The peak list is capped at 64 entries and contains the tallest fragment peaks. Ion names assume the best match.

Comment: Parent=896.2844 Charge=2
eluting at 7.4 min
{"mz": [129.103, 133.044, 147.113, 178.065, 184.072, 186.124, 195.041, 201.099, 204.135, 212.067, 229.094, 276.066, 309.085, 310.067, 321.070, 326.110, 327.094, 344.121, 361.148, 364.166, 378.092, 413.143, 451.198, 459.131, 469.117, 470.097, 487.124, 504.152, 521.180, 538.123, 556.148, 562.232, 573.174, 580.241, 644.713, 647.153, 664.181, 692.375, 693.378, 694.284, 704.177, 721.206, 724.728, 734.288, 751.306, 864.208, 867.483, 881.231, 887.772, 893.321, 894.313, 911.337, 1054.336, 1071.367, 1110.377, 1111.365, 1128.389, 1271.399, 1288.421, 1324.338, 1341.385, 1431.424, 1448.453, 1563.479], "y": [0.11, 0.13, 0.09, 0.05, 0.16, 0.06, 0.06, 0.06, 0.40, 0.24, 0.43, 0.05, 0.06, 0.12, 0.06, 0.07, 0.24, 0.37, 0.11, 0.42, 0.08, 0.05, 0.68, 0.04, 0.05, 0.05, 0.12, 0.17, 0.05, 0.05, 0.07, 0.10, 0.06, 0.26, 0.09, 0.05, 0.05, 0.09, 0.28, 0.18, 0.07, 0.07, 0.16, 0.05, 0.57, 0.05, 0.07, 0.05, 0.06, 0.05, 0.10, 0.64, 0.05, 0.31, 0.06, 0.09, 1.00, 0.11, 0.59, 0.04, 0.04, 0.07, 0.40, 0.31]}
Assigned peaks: [(129.103, "y1-H2O"), (133.044, "immonium C(cam)"), (147.113, "y1"), (186.124, "y2-H2O"), (201.099, "a2"), (204.135, "y2"), (212.067, "b2-NH3"), (229.094, "b2"), (276.066, "int DC(+57.02)"), (321.070, "int C(+57.02)C(+57.02)"), (326.110, "b3-H2O"), (327.094, "b3-NH3"), (344.121, "b3"), (364.166, "y3"), (378.092, "int C(+57.02)C(+57.02)G"), (451.198, "y4"), (487.124, "b4-NH3"), (504.152, "b4"), (538.123, "int C(+57.02)C(+57.02)GC(+57.02)"), (562.232, "y5-H2O"), (580.241, "y5"), (644.713, "y11++"), (647.153, "b5-NH3"), (664.181, "b5"), (694.284, "y6"), (704.177, "b6-NH3"), (721.206, "b6"), (724.728, "y12++"), (751.306, "y7"), (864.208, "b7-NH3"), (881.231, "b7"), (887.772, "prec-NH3++"), (893.321, "y8-H2O"), (894.313, "y8-NH3"), (911.337, "y8"), (1054.336, "y9-NH3"), (1071.367, "y9"), (1110.377, "y10-H2O"), (1111.365, "y10-NH3"), (1128.389, "y10"), (1271.399, "y11-NH3"), (1288.421, "y11"), (1324.338, "b11-NH3"), (1341.385, "b11"), (1431.424, "y12-NH3"), (1448.453, "y12"), (1563.479, "y13")]
Interpretation: NNDC(+57.02)C(+57.02)GC(+57.02)C(+57.02)GNESC(+57.02)GK, probability 99%
Mods: carbamidomethylation on C4, carbamidomethylation on C5, carbamidomethylation on C7, carbamidomethylation on C8 and carbamidomethylation on C13
Calculated mass: 1790.5535 Da
Error: +0.4 ppm
Protein match: Transmembrane 4 L six family member 4 (tm4sf4, Q6DBQ4)
Residues: 71-85
Protein's organism: Danio rerio
Residues the ladder does not order: none

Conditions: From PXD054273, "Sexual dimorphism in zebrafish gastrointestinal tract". The sample material stems from Danio rerio. Recorded for this sample: material: gastrointestinal tract. Cleavage enzyme: trypsin. Fragmentation: HCD; instrument: Q Exactive HF.